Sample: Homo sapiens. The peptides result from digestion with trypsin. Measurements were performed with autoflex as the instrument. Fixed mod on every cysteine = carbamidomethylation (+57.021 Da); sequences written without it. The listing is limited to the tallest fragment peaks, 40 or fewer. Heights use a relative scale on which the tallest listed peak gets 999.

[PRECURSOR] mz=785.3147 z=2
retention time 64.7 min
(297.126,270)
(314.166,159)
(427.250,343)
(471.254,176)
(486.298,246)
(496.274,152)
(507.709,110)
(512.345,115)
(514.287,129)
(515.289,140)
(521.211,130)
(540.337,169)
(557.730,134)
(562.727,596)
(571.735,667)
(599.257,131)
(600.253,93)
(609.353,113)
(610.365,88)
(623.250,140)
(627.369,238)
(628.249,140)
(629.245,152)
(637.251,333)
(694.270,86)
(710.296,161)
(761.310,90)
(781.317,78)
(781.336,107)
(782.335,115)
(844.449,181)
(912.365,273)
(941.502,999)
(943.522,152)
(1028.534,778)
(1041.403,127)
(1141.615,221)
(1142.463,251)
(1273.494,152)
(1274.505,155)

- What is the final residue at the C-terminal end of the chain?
  Phenylalanine (F)

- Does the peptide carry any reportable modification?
  None to report.

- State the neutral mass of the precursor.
  With 1.00728 as the proton mass, (m/z − 1.00728) × 2 = 1568.615 Da.

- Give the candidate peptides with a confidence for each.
  PSQMEHAMETMMF
Confidence in the match: firm

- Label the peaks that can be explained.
  297.13 = y2; 521.21 = b9²⁺; 562.73 = b10-H2O²⁺; 571.74 = b10²⁺; 628.25 = b11-H2O²⁺; 629.25 = y10²⁺; 637.25 = b11²⁺; 694.27 = b12-NH3²⁺; 710.30 = b6; 781.34 = b7; 912.37 = b8; 1041.40 = b9; 1142.46 = b10; 1273.49 = b11; 1274.51 = b11 isotope

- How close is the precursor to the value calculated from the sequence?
  The deviation from the calculated m/z of 785.3139 is +1.1 ppm.

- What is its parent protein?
  Protein S100-A10 (S100A10, P60903), residues 2 to 14.

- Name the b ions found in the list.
  b6, b7, b8, b9, b10 and b11.

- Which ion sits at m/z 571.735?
  The peak at m/z 571.735 is assigned to b10²⁺, which represents the first 10 residues (PSQMEHAMET), charge 2+.